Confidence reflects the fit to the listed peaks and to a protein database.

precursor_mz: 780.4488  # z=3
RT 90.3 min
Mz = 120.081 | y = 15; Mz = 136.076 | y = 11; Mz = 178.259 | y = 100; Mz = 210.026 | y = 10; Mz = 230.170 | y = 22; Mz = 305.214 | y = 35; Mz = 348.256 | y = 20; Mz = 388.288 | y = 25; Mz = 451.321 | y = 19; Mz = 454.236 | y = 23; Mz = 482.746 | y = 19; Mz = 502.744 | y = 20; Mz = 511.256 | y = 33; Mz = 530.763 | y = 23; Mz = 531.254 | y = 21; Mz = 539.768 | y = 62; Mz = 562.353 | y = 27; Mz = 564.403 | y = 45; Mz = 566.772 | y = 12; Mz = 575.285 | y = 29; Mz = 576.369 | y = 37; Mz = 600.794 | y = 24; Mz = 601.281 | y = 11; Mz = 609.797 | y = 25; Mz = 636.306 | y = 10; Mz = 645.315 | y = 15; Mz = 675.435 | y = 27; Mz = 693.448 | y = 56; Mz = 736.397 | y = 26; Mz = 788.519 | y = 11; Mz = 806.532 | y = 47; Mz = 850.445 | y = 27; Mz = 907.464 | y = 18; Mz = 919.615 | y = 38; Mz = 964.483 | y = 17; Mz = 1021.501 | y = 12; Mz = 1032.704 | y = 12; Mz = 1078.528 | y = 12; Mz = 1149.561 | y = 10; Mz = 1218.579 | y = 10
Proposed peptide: [+304.2071]-ASIC[+57.0215]NGGGGASALLIEK[+304.2071]L (confident, 99%)
Modified residues: a TMTpro tag on the N-terminus, carbamidomethylation on C4 and a TMTpro tag on K17; Monoisotopic mass: 2338.3176 Da; Matched intensity: 48%; Neutral mass: 2338.325 Da; Termini: one end was not made by the enzyme
Matched peaks: 305.214 -> tag ion, 348.256 -> a1, 562.353 -> internal-EK[+304.2071], 564.403 -> y2, 576.369 -> b3, 675.435 -> y3-18, 693.448 -> y3, 736.397 -> b4, 788.519 -> y4-18, 806.532 -> y4, 850.445 -> b5, 907.464 -> b6, 919.615 -> y5, 964.483 -> b7, 1021.501 -> b8, 1032.704 -> y6, 1078.528 -> b9, 1149.561 -> b10, 1218.579 -> b11-18

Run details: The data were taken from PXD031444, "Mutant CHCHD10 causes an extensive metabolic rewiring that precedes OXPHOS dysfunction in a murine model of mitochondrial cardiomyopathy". The analysed material came from Mus musculus. Sample details: material: heart. The proteins underwent trypsin digestion. Instrument: Orbitrap Fusion Lumos, HCD.